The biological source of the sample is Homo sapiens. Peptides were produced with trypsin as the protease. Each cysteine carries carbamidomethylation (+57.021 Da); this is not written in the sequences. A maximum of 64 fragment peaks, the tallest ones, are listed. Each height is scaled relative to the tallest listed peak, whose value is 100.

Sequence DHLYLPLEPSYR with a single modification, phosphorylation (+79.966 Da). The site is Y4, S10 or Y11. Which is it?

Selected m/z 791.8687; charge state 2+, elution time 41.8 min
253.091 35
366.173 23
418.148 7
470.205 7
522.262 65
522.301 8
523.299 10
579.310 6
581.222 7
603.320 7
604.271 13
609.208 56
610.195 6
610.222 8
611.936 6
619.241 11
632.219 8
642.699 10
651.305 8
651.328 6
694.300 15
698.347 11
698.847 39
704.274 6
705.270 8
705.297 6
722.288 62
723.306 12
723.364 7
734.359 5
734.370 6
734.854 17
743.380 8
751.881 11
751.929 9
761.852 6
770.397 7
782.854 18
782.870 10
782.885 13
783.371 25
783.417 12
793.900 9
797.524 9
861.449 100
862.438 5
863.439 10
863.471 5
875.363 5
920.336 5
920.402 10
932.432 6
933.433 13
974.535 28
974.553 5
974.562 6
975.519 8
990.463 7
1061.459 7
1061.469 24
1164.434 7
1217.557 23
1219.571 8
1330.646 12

The site turns out to be Y4: DHLY(+79.97)LPLEPSYR. On the basis of y4 at 522.262, b5 at 722.288 and y7 at 861.449, the site that fits is Y4, not S10. The ions y4 at 522.262, b5 at 722.288 and y7 at 861.449 fit Y4 and not Y11.

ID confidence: near certain, 99%
Fragment ions: b2 (253.091), b3 (366.173), int(LY(+79.97)L) (470.205), y4 (522.262), b4 (609.208), y5 (651.305), a5 (694.300), b5-H2O (704.274), b5 (722.288), y11(2+) (734.359), parent-H2O(2+) (782.870), parent-NH3(2+) (783.371), y7 (861.449), b7 (932.432), y8 (974.535), b8 (1061.469), y9 (1217.557), y10 (1330.646)